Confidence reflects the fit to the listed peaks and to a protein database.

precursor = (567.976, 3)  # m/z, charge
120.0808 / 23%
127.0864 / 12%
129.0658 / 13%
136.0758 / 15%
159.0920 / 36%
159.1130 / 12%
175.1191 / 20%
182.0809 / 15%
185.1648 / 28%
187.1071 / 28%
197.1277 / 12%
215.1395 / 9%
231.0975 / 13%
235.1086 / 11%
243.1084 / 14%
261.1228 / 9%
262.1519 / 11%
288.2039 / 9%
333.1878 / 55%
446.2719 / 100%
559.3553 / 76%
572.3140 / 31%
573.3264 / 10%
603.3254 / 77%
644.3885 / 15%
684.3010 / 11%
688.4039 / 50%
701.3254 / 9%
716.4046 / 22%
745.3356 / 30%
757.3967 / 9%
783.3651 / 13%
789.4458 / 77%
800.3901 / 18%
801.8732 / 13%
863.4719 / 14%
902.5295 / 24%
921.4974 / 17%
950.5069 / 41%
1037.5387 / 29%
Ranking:
* GAGTNEK(carb)VLTEIIASR, 85%
* something else, 15%
Elemental formula: C71H124N22O26; Monoisotopic mass: 1700.9057 Da; Bonds covered: 10 of 15; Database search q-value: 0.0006; Protein's organism: Homo sapiens; Observed mass: 1700.906 Da
Peak annotations: 129.0658 = b2, 175.1191 = y1, 197.1277 = internal LT-H2O, 215.1395 = internal LT, 231.0975 = internal TE, 262.1519 = y2, 333.1878 = y3, 446.2719 = y4, 559.3553 = y5, 684.3010 = b7-NH3, 688.4039 = y6, 701.3254 = b7, 783.3651 = b8-NH3, 789.4458 = y7, 800.3901 = b8, 902.5295 = y8

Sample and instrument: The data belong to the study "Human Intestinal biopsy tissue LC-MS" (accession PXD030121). The sample was prepared from Homo sapiens. Experimental condition: material: colon biopsy tissue; clinical group: severe ulcerative colitis; treatment: none (no infliximab history). The sample was digested using trypsin. MS2 spectra: HCD, acquired on Orbitrap Exploris 480.